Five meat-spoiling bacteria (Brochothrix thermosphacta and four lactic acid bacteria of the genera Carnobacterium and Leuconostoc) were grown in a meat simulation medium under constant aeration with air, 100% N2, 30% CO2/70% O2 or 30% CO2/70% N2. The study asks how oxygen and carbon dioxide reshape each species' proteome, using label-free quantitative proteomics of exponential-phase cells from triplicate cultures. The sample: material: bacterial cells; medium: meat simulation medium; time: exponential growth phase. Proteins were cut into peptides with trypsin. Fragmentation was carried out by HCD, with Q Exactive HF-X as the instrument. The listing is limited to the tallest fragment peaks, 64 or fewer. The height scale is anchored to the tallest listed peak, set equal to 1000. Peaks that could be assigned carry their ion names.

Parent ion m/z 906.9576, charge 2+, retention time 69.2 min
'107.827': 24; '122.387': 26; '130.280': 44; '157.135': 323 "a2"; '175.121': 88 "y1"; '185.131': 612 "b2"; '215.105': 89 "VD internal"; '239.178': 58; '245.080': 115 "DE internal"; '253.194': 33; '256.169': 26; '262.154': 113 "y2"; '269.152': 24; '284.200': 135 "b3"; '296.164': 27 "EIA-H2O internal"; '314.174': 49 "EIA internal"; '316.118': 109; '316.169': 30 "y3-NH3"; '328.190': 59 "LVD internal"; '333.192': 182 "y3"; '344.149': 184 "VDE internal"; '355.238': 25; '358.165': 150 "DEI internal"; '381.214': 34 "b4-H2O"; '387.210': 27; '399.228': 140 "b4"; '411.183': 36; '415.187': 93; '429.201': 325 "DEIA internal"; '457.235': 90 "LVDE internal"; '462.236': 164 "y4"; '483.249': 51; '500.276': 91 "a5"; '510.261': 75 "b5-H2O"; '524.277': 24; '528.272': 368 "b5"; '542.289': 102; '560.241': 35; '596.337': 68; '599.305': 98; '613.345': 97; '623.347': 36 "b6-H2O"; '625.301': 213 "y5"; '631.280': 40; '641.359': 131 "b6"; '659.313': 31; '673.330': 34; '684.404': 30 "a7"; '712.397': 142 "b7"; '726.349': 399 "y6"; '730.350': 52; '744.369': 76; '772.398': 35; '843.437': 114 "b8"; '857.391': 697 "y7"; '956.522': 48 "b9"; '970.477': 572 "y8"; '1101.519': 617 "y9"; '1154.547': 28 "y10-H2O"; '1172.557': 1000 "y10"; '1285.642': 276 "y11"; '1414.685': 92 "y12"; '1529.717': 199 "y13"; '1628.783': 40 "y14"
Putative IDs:
- ALVDEIAMLMTYEASR, probability 99%
Chemical formula: C78H129N19O26S2; Monoisotopic mass: 1811.8798 Da; Explained intensity: 86%; Bond coverage: 14 of 15; Neutral mass: 1811.901 Da; Residues the ladder does not order: A1-L2